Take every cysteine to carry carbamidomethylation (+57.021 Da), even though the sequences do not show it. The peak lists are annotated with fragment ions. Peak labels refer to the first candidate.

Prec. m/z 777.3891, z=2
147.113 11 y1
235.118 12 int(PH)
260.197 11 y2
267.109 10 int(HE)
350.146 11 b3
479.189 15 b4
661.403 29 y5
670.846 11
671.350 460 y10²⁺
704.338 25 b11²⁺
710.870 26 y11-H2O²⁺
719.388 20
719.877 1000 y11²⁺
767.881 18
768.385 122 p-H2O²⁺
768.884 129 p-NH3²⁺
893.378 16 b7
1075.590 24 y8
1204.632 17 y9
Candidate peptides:
* DPHEWLDKSWLK	99%
Mass error: -2.4 ppm
Intensity explained: 98%
Backbone bonds with an ion: 7 of 11
Residues the ladder does not order: W5-D7, K8-W10

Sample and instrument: The sample: run type: standard. Dissociation method: HCD. Origin: chemical peptide synthesis.